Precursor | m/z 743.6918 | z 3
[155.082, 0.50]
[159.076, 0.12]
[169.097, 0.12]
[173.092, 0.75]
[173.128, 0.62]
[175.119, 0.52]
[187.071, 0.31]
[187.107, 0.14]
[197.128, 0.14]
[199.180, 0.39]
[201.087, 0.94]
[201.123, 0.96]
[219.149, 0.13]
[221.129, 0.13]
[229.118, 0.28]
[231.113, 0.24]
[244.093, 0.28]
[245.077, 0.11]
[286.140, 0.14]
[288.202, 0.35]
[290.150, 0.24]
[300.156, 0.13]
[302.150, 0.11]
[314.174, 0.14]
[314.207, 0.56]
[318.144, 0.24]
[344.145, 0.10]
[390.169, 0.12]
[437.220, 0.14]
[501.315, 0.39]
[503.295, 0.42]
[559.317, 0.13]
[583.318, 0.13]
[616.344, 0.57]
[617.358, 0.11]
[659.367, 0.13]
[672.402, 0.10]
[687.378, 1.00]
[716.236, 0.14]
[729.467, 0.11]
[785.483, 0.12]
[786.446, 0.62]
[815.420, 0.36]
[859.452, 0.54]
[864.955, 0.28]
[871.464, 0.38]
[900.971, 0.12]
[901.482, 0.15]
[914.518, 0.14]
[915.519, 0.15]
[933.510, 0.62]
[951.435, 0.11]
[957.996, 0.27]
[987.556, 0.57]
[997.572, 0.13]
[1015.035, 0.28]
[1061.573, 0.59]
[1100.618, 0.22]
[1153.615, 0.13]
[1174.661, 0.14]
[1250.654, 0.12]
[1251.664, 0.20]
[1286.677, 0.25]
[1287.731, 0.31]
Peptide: FTAYSDFFPGYFVADQVVR
Confidence in the match: 0.90
Mods: none
Calculated mass: 2228.0579 Da
Error: -1.9 ppm
Backbone bonds with an ion: 7 of 18
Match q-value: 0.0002
Protein match: Calcium-binding domain protein (SPO0490, Q5LW53)
Location: 192-210
Peaks accounted for:
mz,ion
687.378,y6
786.446,y7
933.510,y8
616.344,y5
175.119,y1
501.315,y4
231.113,b2-H2O
318.144,int. PGY
286.140,int. VAD
221.129,a2
1250.654,y11
302.150,b3-H2O
Further peaks fit a co-eluting peptide: TVLIM[Oxidation]ELINNIAK (2+), giving b2 201.123, b3 314.207, y5 559.317, y6 672.402, y7 785.483, y9 1061.573, y11 1287.731

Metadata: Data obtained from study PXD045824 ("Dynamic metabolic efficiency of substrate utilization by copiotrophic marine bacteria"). Species listed for the study: Alteromonas macleodii and Ruegeria pomeroyi DSS-3. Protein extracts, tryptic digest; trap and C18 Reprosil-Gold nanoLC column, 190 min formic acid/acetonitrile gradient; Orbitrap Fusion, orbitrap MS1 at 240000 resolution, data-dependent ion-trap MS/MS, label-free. Experimental condition: strain: DSS-3; material: cells; medium: acetate. The protease here was trypsin. The measurements were made on Orbitrap Fusion.